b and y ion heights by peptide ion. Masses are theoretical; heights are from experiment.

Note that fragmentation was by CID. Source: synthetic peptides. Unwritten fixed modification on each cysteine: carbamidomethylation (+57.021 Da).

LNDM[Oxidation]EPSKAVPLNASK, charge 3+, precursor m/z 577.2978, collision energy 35
210.116 1 y4^2+
228.134 5 b2
234.145 1 y2
266.658 1 y5^2+
305.182 1 y3
315.184 16 y6^2+
343.161 1 b3
364.719 1 y7^2+
400.237 1 y8^2+
419.225 2 y4
464.285 2 y9^2+
466.213 2 b8^2+
490.197 1 b4
501.732 11 b9^2+
532.309 3 y5
551.266 33 b10^2+
556.327 13 y11^2+
599.792 1 b11^2+
619.239 5 b5
620.848 2 y12^2+
629.362 100 y6
656.334 1 b12^2+
694.366 12 y13^2+
713.356 1 b13^2+
716.292 1 b6
728.430 4 y7
748.874 1 b14^2+
751.880 66 y14^2+
792.390 1 b15^2+
799.467 4 y8
803.324 2 b7
808.901 39 y15^2+
927.562 1 y9
931.419 1 b8
1002.456 6 b9
1101.525 3 b10
1198.577 1 b11

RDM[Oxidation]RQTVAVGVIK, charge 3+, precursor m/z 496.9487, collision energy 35
147.113 5 y1
210.089 1 b3^2+
258.181 1 y5^2+
260.197 9 y2
272.135 50 b2
288.140 3 b4^2+
293.700 1 y6^2+
343.234 2 y7^2+
352.169 1 b5^2+
359.265 1 y3
402.693 1 b6^2+
416.287 3 y4
419.171 1 b3
452.227 4 b7^2+
487.745 9 b8^2+
515.355 3 y5
535.838 3 y10^2+
537.280 5 b9^2+
565.790 46 b10^2+
575.272 2 b4
586.392 8 y6
609.355 83 y11^2+
615.325 71 b11^2+
666.869 2 y12^2+
671.867 100 b12^2+
685.461 2 y7
703.330 1 b5
786.508 1 y8
804.378 1 b6
903.447 1 b7
914.567 2 y9
974.484 1 b8
1073.552 1 b9
1130.573 1 b10
1229.642 1 b11

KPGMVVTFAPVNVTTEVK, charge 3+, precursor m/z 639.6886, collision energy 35
188.116 1 y3^2+
226.155 1 b2
238.639 1 y4^2+
246.181 2 y2
257.146 1 b5^2+
283.176 1 b3
289.163 1 y5^2+
357.204 1 b7^2+
375.224 1 y3
395.719 1 y7^2+
414.217 1 b4
430.739 1 b8^2+
445.253 1 y8^2+
466.257 9 b9^2+
476.271 4 y4
493.779 100 y9^2+
513.285 1 b5
514.784 5 b10^2+
529.298 8 y10^2+
564.318 22 b11^2+
577.319 12 y5
602.832 2 y11^2+
612.354 5 b6
621.339 7 b12^2+
653.356 1 y12^2+
670.873 12 b13^2+
676.388 5 y6
713.401 4 b7
721.397 4 b14^2+
752.424 1 y14^2+
771.921 1 b15^2+
790.430 19 y7
817.945 1 y15^2+
836.442 4 b16^2+
846.455 1 y16^2+
860.470 8 b8
885.977 11 b17^2+
889.499 4 y8
931.507 35 b9
986.552 43 y9
1028.560 1 b10
1057.589 2 y10
1127.628 1 b11
1204.657 1 y11
1241.671 1 b12
1305.705 1 y12